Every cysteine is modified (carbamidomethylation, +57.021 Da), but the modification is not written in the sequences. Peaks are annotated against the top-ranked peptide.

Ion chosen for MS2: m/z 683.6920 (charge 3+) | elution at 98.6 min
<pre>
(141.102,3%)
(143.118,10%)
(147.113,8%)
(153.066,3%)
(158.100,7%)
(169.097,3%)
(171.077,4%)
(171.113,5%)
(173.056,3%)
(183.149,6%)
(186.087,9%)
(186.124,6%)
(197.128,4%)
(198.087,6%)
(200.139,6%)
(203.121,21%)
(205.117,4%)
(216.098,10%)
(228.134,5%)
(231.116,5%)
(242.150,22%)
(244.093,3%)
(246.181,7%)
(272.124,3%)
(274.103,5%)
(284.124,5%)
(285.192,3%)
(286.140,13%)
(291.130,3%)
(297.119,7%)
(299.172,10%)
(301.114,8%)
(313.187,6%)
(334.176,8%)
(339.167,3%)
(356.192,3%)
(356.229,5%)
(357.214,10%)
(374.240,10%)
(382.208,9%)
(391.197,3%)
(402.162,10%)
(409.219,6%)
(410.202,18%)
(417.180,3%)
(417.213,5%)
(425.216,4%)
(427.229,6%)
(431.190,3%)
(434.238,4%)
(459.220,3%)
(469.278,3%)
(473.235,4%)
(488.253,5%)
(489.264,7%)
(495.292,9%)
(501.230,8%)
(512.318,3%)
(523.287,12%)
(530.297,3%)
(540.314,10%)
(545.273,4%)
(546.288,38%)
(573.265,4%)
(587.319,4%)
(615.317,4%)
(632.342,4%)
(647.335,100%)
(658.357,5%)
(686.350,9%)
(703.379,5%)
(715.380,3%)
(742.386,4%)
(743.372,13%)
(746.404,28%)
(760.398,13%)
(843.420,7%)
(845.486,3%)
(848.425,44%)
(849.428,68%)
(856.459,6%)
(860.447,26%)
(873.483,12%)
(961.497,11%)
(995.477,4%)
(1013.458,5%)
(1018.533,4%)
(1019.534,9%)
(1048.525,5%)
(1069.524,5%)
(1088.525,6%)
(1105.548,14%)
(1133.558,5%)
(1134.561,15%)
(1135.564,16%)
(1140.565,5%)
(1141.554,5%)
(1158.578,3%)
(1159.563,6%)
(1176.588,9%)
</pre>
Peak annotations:
y6 647.335
y5 546.288
y7 746.404
y8 860.447
b3 242.150
b5-NH3 410.202
y11 1105.548
b8 760.398
b8-NH3 743.372
b9 873.483
b6-NH3 523.287
y9 961.497
y3 374.240
internal TGDQ 402.162
internal GI-CO 143.118
internal IAN 299.172
b6 540.314
internal TN 216.098
y3-NH3 357.214
y12 1176.588
b7-NH3 686.350
internal AN 186.087
y1 147.113
internal GDQ 301.114
internal LYG 334.176
y2 246.181
y4 489.264
y8-NH3 843.420
y12-NH3 1159.563
b5-H2O 409.219
b9-NH3 856.459
b5 427.229
internal NL-CO 200.139
y11-NH3 1088.525
b4 313.187
internal TN-H2O 198.087
y3-H2O 356.229
internal NL 228.134
y10 1048.525
internal GI 171.113
internal TGD 274.103
b7 703.379
b8-H2O 742.386
internal DQ 244.093
a6 512.318
a4 285.192
a9 845.486
internal NLY 391.197
internal GD 173.056
internal GIAN 356.192
y12-H2O 1158.578
Best match: AGIANLYGIAGSTNVTGDQVK 99%
PTMs: none | Formula: C88H145N25O31 | Theoretical neutral mass: 2048.0538 Da | Intensity explained: 59% | Cleavages seen: 18 of 20 | Protein match: Fructose-1,6-bisphosphatase 1 (fbp1b, A0A8C4GRA8) | Location: 52-72 | Species: Dicentrarchus labrax | Precursor neutral mass: 2048.054 Da | Order not fixed by the main ion series: A1-I3

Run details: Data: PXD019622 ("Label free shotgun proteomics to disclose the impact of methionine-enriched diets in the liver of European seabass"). Source species: Dicentrarchus labrax. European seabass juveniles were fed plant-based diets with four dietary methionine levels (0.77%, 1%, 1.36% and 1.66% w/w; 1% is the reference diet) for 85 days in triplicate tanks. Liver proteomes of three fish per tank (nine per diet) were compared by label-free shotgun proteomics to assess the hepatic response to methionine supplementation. Sample conditions: material: liver; time: 85 days of feeding. Proteins were cut into peptides with trypsin. Spectra were acquired on Q Exactive.